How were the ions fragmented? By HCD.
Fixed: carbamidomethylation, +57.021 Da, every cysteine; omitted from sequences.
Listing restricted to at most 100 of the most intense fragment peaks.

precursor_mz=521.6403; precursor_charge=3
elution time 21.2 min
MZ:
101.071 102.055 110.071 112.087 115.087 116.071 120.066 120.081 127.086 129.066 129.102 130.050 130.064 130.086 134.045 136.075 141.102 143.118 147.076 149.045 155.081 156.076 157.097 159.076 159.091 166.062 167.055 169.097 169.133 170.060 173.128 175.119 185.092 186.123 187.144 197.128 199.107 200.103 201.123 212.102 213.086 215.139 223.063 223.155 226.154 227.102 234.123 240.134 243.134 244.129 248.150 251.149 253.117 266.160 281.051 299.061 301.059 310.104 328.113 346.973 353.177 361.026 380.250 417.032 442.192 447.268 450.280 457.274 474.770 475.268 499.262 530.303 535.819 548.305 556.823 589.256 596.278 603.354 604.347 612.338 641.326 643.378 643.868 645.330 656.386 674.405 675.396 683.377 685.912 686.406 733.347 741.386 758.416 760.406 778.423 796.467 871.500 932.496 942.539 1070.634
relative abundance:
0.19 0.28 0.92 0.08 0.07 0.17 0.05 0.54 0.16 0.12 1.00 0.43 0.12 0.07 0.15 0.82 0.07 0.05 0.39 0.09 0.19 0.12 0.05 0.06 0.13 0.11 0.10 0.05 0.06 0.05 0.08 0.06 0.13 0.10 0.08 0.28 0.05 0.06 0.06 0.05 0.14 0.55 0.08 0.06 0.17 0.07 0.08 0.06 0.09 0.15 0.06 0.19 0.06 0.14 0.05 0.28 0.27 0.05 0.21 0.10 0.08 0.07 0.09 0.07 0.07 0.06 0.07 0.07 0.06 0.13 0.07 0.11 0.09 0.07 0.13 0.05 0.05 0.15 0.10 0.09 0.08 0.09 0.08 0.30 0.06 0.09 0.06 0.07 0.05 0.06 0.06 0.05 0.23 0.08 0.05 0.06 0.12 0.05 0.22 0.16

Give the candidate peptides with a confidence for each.
EIIHKALIDRNIQ (confidence 0.99)

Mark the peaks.
ion	m/z
imm Q	101.071
a1	102.055
imm H	110.071
imm R-NH3	112.087
y1-H2O	129.066
y1-NH3	130.050
y1	147.076
a2	215.139
b2	243.134
int(IHKA)	450.280
b4-H2O	475.268
int(IDRN)	499.262
y4	530.303
y9++	535.819
y10++	604.347
b11-H2O++	643.378
b11-NH3++	643.868
y5	645.330
b6-H2O	674.405
y6-NH3	741.386
y6	758.416
y7	871.500
y8	942.539
y9	1070.634

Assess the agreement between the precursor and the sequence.
theoretical_mz=521.6386; error=+3.2 ppm.

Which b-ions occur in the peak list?
b2.